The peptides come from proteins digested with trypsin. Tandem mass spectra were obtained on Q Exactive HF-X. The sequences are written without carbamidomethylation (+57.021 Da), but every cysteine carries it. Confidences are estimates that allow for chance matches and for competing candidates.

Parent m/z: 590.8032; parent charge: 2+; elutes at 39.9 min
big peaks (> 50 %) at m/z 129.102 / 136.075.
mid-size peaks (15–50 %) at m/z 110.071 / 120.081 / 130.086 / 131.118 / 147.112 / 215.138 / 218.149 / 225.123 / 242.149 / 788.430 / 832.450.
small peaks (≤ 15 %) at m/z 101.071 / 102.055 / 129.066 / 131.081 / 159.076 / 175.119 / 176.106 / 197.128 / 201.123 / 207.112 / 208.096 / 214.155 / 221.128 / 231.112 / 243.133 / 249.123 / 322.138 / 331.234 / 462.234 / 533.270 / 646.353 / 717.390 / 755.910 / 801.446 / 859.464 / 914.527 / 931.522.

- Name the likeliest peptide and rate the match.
  SAYAAALAWEK [confident]

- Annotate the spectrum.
  147.112  y1
462.234  y3
533.270  y4
646.353  y5
717.390  y6
788.430  y7
859.464  y8
159.076  b2
322.138  b3
129.102  y1-18
130.086  y1-17
131.081  a2
102.055  imm(E)
136.075  imm(Y)

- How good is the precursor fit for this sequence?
  Theoretical m/z = 590.8035, thus error = -0.5 ppm.